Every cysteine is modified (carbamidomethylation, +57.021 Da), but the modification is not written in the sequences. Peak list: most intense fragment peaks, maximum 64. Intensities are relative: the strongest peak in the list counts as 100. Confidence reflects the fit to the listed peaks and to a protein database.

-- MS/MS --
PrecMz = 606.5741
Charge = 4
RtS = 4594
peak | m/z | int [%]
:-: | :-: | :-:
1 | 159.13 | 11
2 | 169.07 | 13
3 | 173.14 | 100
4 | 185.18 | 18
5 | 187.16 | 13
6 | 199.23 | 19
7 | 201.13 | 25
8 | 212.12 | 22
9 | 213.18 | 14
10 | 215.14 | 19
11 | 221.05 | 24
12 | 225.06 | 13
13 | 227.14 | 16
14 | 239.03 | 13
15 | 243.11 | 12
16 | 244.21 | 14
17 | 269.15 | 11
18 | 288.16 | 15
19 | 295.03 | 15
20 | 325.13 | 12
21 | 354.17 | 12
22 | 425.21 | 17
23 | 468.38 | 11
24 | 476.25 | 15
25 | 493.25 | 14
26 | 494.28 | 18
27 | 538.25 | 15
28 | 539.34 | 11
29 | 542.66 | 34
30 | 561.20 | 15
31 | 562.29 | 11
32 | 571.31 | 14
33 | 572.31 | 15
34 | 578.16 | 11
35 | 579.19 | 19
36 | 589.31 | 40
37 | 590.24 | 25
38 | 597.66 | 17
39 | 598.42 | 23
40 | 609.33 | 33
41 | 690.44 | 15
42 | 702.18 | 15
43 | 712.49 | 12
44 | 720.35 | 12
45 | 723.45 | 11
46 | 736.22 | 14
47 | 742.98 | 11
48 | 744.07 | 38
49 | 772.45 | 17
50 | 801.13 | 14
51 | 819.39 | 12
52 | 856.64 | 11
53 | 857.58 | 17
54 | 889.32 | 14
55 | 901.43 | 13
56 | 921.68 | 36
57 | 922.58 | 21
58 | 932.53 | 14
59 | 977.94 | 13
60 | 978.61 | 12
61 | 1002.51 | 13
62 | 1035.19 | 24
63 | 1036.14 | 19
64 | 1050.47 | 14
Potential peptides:
1. SLGPNIEIIHEGLDYYALHIR (firm)
PTMs: none
Precursor error: +1.2 ppm
Share of listed intensity explained: 31%
Backbone bonds with an ion: 12 of 20
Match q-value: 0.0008
Observed mass: 2422.267 Da
Assigned peaks:
ion	m/z
a2	173.14
y12^2	744.07
y15^2	921.68
y5	609.33
b2	201.13
y17^2	1035.19
y3	425.21
y6	772.45
y4	538.25
y2	288.16
y8	1050.47
y16^2	977.94
y7^2	468.38

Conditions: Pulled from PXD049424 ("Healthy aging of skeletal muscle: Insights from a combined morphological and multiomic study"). The sample originates from Homo sapiens. Sample conditions: material: skeletal muscle biopsy; clinical group: healthy (no neuromuscular disorder); extract: whole tissue protein lysate, tryptic digest. The digest was prepared with trypsin. Which instrument and fragmentation? Orbitrap Fusion Lumos and HCD. The fragment scans are low resolution (about ±0.5 m/z).